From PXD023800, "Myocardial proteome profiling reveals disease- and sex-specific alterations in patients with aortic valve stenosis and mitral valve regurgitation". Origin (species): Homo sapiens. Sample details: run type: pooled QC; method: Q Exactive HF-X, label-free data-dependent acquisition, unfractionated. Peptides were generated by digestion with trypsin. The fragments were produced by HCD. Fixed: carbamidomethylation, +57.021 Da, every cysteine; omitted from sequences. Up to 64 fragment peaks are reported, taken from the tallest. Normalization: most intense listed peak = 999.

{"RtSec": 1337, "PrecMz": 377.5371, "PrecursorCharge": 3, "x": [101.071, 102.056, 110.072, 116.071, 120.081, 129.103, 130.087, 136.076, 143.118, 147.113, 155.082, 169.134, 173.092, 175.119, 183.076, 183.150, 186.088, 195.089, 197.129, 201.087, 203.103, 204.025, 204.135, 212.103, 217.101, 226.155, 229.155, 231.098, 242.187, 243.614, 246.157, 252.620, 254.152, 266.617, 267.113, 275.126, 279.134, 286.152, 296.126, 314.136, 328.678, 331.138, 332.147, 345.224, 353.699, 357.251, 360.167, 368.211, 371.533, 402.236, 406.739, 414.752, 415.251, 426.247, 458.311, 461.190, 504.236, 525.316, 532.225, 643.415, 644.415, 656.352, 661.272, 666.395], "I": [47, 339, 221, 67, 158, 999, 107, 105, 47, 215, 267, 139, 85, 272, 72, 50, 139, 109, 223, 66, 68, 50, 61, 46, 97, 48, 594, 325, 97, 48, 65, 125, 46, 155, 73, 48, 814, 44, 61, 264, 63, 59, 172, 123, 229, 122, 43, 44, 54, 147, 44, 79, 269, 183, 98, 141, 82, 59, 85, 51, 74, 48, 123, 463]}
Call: GHHEAEIKPL - about even; else GHHEAELKPL - about even
Observed mass: 1129.589 Da
Annotated peaks (best match):
| m/z | ion |
|---|---|
| 229.155 | y2 |
| 357.251 | y3 |
| 195.089 | b2 |
| 332.147 | b3 |
| 461.190 | b4 |
| 231.098 | b4^2 |
| 532.225 | b5 |
| 266.617 | b5^2 |
| 661.272 | b6 |
| 331.138 | b6^2 |
| 314.136 | b3-18 |
| 504.236 | a5 |
| 371.533 | p-18^3 |
| 102.056 | Imm-E |
| 110.072 | Imm-H |